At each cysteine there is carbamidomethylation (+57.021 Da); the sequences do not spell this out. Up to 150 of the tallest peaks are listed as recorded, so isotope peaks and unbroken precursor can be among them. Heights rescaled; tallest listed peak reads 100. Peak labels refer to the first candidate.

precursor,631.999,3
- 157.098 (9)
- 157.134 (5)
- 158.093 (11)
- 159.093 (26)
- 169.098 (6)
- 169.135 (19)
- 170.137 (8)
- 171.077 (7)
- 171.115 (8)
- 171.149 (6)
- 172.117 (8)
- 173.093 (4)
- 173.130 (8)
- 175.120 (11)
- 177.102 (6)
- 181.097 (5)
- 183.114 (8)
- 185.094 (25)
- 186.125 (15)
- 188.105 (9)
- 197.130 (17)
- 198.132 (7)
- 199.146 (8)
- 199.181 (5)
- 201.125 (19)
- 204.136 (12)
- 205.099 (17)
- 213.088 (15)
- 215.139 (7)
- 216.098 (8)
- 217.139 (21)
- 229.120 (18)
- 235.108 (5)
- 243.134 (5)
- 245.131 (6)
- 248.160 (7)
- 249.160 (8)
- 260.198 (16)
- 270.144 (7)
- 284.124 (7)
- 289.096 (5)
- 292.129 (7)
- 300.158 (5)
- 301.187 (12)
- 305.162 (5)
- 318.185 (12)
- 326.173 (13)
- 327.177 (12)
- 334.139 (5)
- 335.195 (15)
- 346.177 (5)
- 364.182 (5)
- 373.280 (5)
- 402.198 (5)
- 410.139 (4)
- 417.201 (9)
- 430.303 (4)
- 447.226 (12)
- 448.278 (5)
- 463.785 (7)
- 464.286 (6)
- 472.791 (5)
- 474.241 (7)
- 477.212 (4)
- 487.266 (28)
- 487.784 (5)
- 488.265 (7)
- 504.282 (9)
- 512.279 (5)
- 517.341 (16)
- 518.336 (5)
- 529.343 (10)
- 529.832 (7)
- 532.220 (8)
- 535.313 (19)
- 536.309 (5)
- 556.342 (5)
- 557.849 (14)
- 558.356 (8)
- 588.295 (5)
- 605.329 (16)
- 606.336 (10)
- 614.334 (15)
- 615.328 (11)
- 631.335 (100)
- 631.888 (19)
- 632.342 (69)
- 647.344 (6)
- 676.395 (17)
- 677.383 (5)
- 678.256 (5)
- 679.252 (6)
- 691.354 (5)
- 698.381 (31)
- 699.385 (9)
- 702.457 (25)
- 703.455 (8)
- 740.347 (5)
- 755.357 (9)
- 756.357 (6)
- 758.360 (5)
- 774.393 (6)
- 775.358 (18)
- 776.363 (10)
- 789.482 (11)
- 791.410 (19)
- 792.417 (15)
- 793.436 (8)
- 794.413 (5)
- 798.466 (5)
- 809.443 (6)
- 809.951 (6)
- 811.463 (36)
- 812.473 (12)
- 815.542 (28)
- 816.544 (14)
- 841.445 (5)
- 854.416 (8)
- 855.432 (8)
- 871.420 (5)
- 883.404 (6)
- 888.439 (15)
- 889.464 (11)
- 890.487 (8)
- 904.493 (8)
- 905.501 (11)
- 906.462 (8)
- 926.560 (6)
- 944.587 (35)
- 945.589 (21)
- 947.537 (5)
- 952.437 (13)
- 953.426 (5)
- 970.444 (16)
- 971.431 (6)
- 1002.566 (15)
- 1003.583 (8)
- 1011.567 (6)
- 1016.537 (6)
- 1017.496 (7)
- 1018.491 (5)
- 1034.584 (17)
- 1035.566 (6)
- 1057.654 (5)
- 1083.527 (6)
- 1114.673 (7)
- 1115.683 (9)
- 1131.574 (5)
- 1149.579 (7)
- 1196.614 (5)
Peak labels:
* 248.160 = y2 +TK
* 335.195 = y3 +S
* 448.278 = y4 +L
* 535.313 = y5 +S
* 698.381 = y6 +Y
* 811.463 = y7 +L
* 1011.567 = y9 +SI
* 755.357 = b7
* 883.404 = b8 +Q
* 970.444 = b9 +S
* 1083.527 = b10 +I
* 1196.614 = b11 +L
* 159.093 = y3-H2O 2+
* 793.436 = y7-H2O
* 889.464 = y16-NH3 2+
* 952.437 = b9-H2O
* 953.426 = b9-NH3
* 477.212 = b9-NH3 2+
* 699.385 = y6 isotope
* 756.357 = b7 isotope
* 812.473 = y7 isotope
Rank 1: (fo)-AEAMRPAQSILYSLSTK (confidence 75%) or another sequence or form (confidence 25%)

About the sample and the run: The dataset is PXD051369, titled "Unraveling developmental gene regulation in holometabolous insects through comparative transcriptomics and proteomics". Taxonomy: Bombyx mori. Experimental condition: material: whole animal; time: egg, freshly laid (white); stage: egg. Peptides were produced with trypsin as the protease. Precursors were fragmented using HCD; instrument: Orbitrap Exploris 480.